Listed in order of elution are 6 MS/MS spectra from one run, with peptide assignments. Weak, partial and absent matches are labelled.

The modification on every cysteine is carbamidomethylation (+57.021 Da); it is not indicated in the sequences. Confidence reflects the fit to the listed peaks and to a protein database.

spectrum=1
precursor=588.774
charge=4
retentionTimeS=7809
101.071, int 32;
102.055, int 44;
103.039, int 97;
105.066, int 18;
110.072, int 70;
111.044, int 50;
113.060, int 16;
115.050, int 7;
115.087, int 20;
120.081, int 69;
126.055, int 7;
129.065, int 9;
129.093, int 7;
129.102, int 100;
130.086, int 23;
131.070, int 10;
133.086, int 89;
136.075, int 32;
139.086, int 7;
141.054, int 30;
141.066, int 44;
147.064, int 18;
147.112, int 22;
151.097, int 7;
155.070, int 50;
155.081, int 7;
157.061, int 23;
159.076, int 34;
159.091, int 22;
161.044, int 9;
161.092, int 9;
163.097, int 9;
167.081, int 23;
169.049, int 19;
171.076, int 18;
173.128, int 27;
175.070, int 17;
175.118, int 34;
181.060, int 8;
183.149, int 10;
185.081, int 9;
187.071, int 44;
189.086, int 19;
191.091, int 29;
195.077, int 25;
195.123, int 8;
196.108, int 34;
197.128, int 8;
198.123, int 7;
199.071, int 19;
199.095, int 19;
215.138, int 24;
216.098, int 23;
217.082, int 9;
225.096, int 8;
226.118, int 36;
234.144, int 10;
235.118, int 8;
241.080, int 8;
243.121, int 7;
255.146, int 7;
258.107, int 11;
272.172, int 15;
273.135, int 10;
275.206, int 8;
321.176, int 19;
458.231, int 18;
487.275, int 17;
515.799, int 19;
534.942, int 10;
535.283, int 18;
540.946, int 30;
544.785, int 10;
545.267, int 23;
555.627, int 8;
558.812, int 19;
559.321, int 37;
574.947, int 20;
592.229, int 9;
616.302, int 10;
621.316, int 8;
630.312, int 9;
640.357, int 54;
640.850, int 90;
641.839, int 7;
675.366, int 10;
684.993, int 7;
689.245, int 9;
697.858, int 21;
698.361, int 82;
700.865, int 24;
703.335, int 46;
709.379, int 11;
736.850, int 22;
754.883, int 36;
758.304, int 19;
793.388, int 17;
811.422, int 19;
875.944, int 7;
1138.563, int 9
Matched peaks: immonium Q 101.071; immonium E 102.055; immonium H 110.072; y1-18 129.102; y1-17 130.086; y1 147.112; a2 159.076; y3^2 161.092; b2 187.071; y2 234.144; y7^3 235.118; y5^2 273.135; y3 321.176; y4 458.231; y5 545.267; y6 616.302; y12^2 640.357; y7 703.335; y14-98^2 754.883; y15-98^2 811.422; y16-98^2 875.944
Ranking:
1. ADTSQEICS[Phospho]PRLPISASHSSK via the M+1 peak | 98%
Modified residues: phosphorylation on S9
Measured neutral mass: 2351.067 Da (M+1 peak)

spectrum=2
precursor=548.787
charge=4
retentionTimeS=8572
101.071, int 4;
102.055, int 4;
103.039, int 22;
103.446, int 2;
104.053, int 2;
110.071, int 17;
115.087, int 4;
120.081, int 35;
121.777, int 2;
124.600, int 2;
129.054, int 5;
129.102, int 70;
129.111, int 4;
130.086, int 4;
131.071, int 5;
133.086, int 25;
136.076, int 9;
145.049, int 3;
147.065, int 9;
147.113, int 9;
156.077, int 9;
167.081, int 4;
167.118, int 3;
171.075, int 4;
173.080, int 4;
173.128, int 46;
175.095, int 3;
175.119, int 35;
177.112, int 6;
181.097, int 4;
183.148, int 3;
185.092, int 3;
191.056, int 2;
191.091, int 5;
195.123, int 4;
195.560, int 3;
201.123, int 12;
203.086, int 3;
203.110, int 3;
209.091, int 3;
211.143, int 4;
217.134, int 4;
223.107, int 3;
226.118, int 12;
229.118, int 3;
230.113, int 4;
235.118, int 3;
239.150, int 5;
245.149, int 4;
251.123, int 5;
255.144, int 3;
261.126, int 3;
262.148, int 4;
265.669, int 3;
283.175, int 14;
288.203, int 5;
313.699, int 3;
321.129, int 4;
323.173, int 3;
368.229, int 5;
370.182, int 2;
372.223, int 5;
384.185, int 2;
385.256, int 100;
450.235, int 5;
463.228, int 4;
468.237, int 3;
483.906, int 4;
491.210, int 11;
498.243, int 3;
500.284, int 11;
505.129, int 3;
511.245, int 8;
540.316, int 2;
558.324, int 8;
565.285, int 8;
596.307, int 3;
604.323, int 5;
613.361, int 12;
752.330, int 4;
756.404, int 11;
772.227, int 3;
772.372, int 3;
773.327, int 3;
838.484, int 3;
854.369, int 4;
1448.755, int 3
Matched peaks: immonium Q 101.071; a2 173.128; y1 175.119; b2 201.123; y2 288.203; y3-17 368.229; y3 385.256; y4 500.284; b5-18 540.316; b5 558.324; y5 613.361; y7 838.484
Ranking:
1. SLKTQLSQGRSS[Phospho]PQLDPLR via the M+1 peak | 70%
2. SLKTQLSQGRS[Phospho]SPQLDPLR via the M+1 peak | 15%
3. SLKTQLS[Phospho]QGRSSPQLDPLR via the M+1 peak | 5%
Measured neutral mass: 2191.119 Da (M+1 peak)

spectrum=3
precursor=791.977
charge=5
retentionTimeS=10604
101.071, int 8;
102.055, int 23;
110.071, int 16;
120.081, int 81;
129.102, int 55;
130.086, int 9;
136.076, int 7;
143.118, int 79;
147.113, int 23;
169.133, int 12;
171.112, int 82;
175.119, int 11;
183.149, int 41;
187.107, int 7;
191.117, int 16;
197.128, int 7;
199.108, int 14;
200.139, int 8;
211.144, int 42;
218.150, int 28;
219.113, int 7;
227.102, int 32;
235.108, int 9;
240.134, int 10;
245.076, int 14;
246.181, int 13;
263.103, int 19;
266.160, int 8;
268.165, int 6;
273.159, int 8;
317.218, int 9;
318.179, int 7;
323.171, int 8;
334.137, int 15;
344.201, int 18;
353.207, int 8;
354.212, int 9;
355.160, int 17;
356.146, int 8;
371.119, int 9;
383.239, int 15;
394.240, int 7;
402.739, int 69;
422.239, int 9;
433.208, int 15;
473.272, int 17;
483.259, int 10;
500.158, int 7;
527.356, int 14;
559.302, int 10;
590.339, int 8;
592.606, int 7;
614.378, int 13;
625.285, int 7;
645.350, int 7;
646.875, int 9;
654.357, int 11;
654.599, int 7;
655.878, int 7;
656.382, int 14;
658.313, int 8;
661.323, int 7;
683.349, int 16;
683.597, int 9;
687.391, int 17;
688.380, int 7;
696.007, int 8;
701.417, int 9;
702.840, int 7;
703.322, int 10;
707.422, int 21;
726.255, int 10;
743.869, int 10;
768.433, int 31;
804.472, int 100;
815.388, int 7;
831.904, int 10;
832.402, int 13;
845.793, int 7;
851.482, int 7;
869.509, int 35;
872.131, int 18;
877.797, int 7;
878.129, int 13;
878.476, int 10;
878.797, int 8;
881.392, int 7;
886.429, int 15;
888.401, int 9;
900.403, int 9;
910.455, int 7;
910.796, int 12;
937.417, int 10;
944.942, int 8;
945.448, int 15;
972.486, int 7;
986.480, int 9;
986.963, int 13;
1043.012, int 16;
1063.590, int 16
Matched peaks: immonium Q 101.071; immonium E 102.055; immonium H 110.071; a2 183.149; b2 211.144; y2 246.181; internal-PLG 268.165; internal-PPQ 323.171; y6^2 354.212; internal-PEE 356.146; y3 383.239; y7^2 402.739; internal-PPQV 422.239; internal-PPQVH 559.302; internal-PQVHK 590.339; internal-PPQVHK 687.391; y6 707.422; y7 804.472; b16^2 831.904; b16^2 iso1 832.402; y16-98^2 886.429; b18^2 944.942; b18^2 iso1 945.448; b20^2 1043.012
Ranking:
1. LPLGGWAEDGQSASRHPEPVPEEGS[Phospho]EDELPPQVHKV via the M+2 peak | 60%
2. something else | 40%
Measured neutral mass: 3954.849 Da (M+2 peak)

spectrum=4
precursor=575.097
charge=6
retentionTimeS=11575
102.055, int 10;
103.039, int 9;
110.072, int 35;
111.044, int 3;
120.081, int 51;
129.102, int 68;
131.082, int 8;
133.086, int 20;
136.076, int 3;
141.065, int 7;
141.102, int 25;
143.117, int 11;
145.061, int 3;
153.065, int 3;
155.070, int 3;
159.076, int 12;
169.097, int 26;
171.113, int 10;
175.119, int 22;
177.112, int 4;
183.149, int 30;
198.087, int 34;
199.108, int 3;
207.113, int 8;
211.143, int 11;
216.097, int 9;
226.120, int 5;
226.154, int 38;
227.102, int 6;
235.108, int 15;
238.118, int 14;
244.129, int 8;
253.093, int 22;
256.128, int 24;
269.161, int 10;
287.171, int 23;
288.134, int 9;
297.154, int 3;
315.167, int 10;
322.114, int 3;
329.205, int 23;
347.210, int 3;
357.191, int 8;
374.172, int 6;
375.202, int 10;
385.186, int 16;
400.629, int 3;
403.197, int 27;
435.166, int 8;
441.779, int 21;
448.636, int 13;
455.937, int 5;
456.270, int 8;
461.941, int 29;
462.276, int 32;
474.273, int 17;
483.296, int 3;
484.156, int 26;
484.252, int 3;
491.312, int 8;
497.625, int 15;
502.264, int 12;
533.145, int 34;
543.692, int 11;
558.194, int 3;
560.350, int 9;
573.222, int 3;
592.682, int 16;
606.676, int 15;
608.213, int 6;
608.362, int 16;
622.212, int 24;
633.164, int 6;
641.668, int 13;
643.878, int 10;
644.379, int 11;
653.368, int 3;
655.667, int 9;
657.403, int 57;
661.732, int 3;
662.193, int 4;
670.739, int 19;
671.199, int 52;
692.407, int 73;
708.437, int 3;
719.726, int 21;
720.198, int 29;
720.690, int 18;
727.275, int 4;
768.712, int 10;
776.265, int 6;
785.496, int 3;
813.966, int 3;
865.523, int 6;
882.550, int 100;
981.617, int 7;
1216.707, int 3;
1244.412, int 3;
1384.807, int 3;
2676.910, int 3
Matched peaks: immonium E 102.055; immonium H 110.072; immonium F 120.081; internal-AS-28 131.082; internal-AS-18 141.065; internal-PA-28 141.102; internal-VA-28 143.117; internal-GS 145.061; internal-AS 159.076; internal-PA 169.097; internal-VA 171.113; y1 175.119; internal-PL-28 183.149; internal-ASG-18 198.087; internal-EP-28 199.108; internal-SF-28 207.113; internal-PL 211.143; internal-ASG 216.097; internal-SGV-18 226.120; internal-PK 226.154; internal-EP 227.102; internal-SF 235.108; internal-PAS-18 238.118; internal-SGV 244.129; b2 253.093; internal-PAS 256.128; internal-VASG 315.167; b3-98 322.114; y6^2 329.205; internal-FEP 374.172; internal-PASF 403.197; y8^2 441.779; y13^3 461.941; y13^3 iso1 462.276; y9^2 491.312; b9-98^2 497.625; internal-PASFV 502.264; b10-98^2 533.145; y5 560.350; b11-98^2 606.676; y11^2 608.362; b6-98 633.164; y12^2 643.878; y12^2 iso1 644.379; b11^2 655.667; y6 657.403; b12-98^2 671.199; y13^2 692.407; b13-98^2 719.726; b13^2 768.712; b14-98^2 776.265; y7 785.496; y16^2 813.966; y8-17 865.523; y8 882.550; y9 981.617
Ranking:
1. HDS[Phospho]S[Phospho]GSGHS[Phospho]AFEPLVASGVPASFVPKPGSLKR | 45%
2. HDS[Phospho]SGS[Phospho]GHS[Phospho]AFEPLVASGVPASFVPKPGSLKR | 35%
3. HDSS[Phospho]GS[Phospho]GHS[Phospho]AFEPLVASGVPASFVPKPGSLKR | 15%
Measured neutral mass: 3444.538 Da

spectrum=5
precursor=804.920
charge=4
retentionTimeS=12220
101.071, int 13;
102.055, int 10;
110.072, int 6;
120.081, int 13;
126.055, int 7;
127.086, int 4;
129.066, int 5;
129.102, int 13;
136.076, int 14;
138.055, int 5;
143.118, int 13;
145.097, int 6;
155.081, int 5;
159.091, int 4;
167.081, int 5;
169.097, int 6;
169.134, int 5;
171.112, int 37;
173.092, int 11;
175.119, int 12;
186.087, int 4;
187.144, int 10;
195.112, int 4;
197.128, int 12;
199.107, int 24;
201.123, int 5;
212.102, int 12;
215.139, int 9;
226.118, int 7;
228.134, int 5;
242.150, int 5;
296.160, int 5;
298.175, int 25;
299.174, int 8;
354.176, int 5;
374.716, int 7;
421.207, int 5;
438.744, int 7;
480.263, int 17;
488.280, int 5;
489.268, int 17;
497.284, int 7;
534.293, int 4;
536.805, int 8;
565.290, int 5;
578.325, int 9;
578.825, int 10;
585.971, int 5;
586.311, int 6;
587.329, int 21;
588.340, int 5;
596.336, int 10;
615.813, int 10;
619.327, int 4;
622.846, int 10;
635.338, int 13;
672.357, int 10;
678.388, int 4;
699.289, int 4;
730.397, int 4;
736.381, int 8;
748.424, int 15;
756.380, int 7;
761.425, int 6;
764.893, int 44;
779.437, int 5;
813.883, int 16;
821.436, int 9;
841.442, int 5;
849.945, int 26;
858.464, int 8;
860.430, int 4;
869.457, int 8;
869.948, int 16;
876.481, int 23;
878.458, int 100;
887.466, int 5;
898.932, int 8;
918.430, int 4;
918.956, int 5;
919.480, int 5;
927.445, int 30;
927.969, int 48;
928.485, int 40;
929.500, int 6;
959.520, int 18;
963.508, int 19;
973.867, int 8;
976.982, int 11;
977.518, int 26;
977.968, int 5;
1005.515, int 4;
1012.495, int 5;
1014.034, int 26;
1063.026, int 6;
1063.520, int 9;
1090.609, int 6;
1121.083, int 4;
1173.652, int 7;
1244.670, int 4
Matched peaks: immonium Q 101.071; immonium E 102.055; internal-TA-28 145.097; internal-TA-18 155.081; a2 171.112; internal-TA 173.092; y1 175.119; internal-GQ 186.087; internal-TL-28 187.144; internal-PP 195.112; internal-TL-18 197.128; b2 199.107; internal-TL 215.139; internal-AVG 228.134; internal-LQ 242.150; b3 296.160; internal-PPPE 421.207; internal-PPPEL 534.293; y11-18^2 565.290; y12-98^2 615.813; y6 619.327; b6 635.338; y13-98^2 672.357; y14-98^2 736.381; b7 748.424; y15-98^2 764.893; y15^2 813.883; y16-98^2 821.436; y17-98^2 849.945; b8-18 858.464; b8 876.481; y18-98^2 878.458; y17^2 898.932; y18-18^2 918.430; y18^2 927.445; b9-18 959.520; y20-98^2 963.508; y19^2 976.982; y9 1005.515; y20^2 1012.495; y21-98^2 1014.034; y21^2 1063.026; y21^2 iso1 1063.520; b10 1090.609; b11-18 1173.652
Ranking:
1. TPPPELLQTLTAVGGIGQLT[Phospho]AAKEESGGRSR via the M+2 peak | 35%
2. TPPPELLQTLTAVGGIGQLTAAKEES[Phospho]GGRSR via the M+2 peak | 30%
3. TPPPELLQTLTAVGGIGQLTAAKEESGGRS[Phospho]R via the M+2 peak | 30%
Measured neutral mass: 3215.651 Da (M+2 peak)

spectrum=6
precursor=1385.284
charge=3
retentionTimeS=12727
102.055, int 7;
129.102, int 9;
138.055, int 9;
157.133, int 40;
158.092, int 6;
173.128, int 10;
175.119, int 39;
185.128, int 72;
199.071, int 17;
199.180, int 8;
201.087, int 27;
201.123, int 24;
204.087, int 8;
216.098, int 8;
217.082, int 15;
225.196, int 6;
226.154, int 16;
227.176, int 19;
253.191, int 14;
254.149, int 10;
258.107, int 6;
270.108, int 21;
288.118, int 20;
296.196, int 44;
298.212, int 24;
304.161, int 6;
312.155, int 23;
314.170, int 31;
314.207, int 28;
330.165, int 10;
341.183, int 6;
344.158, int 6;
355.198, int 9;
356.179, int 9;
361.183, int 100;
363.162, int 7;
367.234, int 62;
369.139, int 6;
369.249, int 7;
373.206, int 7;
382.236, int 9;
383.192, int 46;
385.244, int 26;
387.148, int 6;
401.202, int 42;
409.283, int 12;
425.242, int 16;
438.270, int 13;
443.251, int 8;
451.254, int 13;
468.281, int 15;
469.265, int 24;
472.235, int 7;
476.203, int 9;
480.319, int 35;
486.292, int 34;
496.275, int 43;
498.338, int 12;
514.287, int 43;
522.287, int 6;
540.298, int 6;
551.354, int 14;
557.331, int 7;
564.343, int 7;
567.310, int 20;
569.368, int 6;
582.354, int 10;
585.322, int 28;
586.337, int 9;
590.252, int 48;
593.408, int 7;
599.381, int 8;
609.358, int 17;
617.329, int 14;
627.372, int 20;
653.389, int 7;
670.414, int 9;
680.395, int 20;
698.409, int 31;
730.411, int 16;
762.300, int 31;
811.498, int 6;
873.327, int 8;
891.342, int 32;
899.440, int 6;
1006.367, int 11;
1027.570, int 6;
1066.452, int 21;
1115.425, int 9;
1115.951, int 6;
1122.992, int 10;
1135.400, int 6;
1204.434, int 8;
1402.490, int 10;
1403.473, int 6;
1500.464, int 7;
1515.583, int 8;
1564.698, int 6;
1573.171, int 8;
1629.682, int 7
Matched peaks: immonium E 102.055; a2 157.133; y1-17 158.092; internal-SL-28 173.128; y1 175.119; b2 185.128; internal-ES-18 199.071; internal-LL-28 199.180; internal-AE 201.087; internal-SL 201.123; internal-SQ 216.098; internal-ES 217.082; internal-PK 226.154; internal-LL 227.176; internal-QE 258.107; internal-AES-18 270.108; internal-AES 288.118; internal-SLL-18 296.196; internal-LLA 298.212; y2 304.161; internal-ESL-18 312.155; b3 314.170; internal-SLL 314.207; internal-ESL 330.165; internal-PKD 341.183; y3-17 344.158; y3 361.183; internal-QEE-18 369.139; a4 373.206; b4-18 383.192; internal-SLLA 385.244; internal-QEE 387.148; b4 401.202; internal-ESLL 443.251; a5 486.292; b5-18 496.275; b5 514.287; y5 590.252; b6-18 609.358; internal-PKDYL 617.329; b6 627.372; a7 670.414; b7-18 680.395; b7 698.409; internal-PKDYLL 730.411; y7 762.300; b8 811.498; y8-18 873.327; y8 891.342; y9 1006.367; y11-98 1204.434; y13-98 1500.464
Ranking:
1. LAESLLALSQQEELADLPKDYLLS[Phospho]ES[Phospho]EDEGDNDGER via the M+2 peak | 90%
Modified residues: phosphorylation on S24 and phosphorylation on S26
Measured neutral mass: 4152.830 Da (M+2 peak)

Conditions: The sample was taken from Homo sapiens. Recorded for this sample: health: multiple myeloma; strain: AMO-1; extract: phosphopeptide enrichment (Fe3+-IMAC). Proteins were cut into peptides with trypsin. Measured on Q Exactive Plus (HCD).